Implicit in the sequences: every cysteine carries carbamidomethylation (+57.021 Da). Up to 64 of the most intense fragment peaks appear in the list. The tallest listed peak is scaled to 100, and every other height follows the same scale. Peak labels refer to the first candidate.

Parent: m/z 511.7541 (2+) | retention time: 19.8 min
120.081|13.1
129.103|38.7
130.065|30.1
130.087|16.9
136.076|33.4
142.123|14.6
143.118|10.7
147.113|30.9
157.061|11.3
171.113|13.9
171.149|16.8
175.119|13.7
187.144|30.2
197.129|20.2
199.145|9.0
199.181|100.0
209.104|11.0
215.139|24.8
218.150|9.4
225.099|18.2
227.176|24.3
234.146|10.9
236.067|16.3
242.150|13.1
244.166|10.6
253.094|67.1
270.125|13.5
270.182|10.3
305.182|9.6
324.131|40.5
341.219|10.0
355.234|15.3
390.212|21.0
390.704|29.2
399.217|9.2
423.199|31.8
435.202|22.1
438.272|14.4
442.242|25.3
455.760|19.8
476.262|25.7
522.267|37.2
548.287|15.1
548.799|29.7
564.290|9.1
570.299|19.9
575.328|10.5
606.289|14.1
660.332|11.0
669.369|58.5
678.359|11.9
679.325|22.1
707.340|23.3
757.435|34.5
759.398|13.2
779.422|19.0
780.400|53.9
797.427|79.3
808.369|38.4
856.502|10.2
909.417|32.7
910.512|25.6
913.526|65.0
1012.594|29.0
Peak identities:
| m/z | ion |
|---|---|
| 147.113 | y1 |
| 435.202 | y3 |
| 548.287 | y4 |
| 679.325 | y5 |
| 808.369 | y6 |
| 909.417 | y7 |
| 215.139 | b2 |
| 129.103 | y1-H2O |
| 130.087 | y1-NH3 |
| 197.129 | b2-H2O |
| 570.299 | b5-H2O |
| 187.144 | a2 |
Best match: LTEMLCQK
Chance of being right: 99%
Modifications: only the fixed ones | Formula: C42H75N11O14S2 | Calculated monoisotopic mass: 1021.4936 Da | Matched intensity: 20% | Taxon: Homo sapiens | Observed mass: 1021.494 Da | Order taken from the database: C6-Q7
Looks chimeric with: DHAVVVGVYRPPPK/3 at m/z 511.96, with y2 244.166, b2 253.094, b3 324.131, y3 341.219, b4 423.199, y4 438.272, b5 522.267, b7 678.359, y6 757.435, y7 856.502, y8 913.526, y9 1012.594

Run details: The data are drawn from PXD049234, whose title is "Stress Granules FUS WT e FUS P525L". The sample originates from Homo sapiens. Experimental condition: material: stress granule immunoprecipitate; genotype: FUS wild type; treatment: anti-GFP pull-down (GFP-G3BP1); stress: sodium arsenite 0.5 mM. Protease for the digest: trypsin. MS/MS on Orbitrap Exploris 480, fragmentation by HCD.